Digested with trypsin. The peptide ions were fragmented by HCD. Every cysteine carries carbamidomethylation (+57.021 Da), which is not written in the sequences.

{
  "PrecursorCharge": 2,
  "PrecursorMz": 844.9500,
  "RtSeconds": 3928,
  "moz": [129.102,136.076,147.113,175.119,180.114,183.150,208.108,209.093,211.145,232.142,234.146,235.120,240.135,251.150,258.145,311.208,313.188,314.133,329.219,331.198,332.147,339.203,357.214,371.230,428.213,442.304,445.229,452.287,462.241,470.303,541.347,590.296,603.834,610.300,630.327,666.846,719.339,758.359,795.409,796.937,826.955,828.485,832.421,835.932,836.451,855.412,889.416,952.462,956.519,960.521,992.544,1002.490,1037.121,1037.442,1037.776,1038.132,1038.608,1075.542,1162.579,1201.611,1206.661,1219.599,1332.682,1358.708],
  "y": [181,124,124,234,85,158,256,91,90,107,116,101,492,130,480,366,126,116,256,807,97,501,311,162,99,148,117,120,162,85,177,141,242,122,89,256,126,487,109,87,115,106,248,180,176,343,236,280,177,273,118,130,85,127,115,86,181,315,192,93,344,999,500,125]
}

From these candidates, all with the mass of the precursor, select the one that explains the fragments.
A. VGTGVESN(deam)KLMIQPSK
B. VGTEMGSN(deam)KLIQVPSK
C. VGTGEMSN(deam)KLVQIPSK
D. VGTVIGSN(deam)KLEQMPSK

Answer: D

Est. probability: 0.99
Peak identities: 1219.599 -> y11 | 331.198 -> y3 | 339.203 -> b4-H2O | 1332.682 -> y12 | 240.135 -> b3-H2O | 258.145 -> b3 | 1075.542 -> y9 | 357.214 -> b4 | 960.521 -> y8 | 329.219 -> a4 | 666.846 -> y12^2+ | 832.421 -> y7 | 1162.579 -> y10 | 129.102 -> a2 | 835.932 -> parent-H2O^2+ | 371.230 -> int. KLE | 462.241 -> y4 | 442.304 -> a5 | 590.296 -> y5 | 313.188 -> y3-H2O | 719.339 -> y6 | 1358.708 -> b13 | 147.113 -> y1 | 610.300 -> y11^2+ | 452.287 -> b5-H2O | 234.146 -> y2 | 795.409 -> y15^2+ | 470.303 -> b5